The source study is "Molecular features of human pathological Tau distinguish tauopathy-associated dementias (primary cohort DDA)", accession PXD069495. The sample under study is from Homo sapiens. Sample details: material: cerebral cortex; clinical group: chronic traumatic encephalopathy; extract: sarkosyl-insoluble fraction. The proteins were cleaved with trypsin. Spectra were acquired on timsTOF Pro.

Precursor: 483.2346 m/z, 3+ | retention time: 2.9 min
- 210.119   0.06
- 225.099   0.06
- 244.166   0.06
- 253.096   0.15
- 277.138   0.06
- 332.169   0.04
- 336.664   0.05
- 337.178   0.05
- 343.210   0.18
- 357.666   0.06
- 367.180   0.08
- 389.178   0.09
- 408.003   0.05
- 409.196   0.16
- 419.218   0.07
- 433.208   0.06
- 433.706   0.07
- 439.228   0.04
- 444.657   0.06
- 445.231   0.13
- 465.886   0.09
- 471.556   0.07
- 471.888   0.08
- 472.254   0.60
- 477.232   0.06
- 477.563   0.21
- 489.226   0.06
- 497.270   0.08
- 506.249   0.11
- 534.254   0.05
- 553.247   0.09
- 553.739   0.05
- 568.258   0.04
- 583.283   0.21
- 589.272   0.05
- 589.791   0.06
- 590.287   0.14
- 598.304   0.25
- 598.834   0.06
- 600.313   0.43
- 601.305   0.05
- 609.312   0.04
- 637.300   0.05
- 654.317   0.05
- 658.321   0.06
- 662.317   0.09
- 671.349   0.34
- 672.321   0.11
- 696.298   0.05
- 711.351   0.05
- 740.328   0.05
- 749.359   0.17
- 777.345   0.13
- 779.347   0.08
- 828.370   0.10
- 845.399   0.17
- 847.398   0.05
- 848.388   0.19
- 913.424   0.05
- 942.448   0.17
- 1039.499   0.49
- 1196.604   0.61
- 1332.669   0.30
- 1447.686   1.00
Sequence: DHRPPC(pam)AQEAPR - very high, 99%
Mods: propionamide on C6
Molecular formula: C59H94N22O19S
Calculated mass: 1446.6786 Da
Intensity explained: 68%
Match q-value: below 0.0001
Protein match: Sequestosome-1 (SQSTM1, Q13501)
Protein's organism: Homo sapiens
Order not fixed by the main ion series: A10-P11
Peak identities: 343.21 y3 +APR, 472.25 y4 +E, 600.31 y5 +Q, 671.35 y6 +A, 845.40 y7 +C(pam), 942.45 y8 +P, 1039.50 y9 +P, 598.30 y10++ +R, 1332.67 y11 +H, 253.10 b2 +DH, 409.20 b3 +R, 506.25 b4 +P, 777.35 b6 +PC(pam), 389.18 b6++, 848.39 b7 +A, 553.25 b9++ +QE, 637.30 b11++ +AP, 583.28 y5-NH3, 654.32 y6-NH3, 828.37 y7-NH3, 589.79 y10-NH3++, 658.32 y11-NH3++, 489.23 b4-NH3, 225.10 a2, 749.36 a6, 477.23 p-H2O+++, 477.56 p-NH3+++, 1447.69 p, 568.26 int. PPC(pam)AQ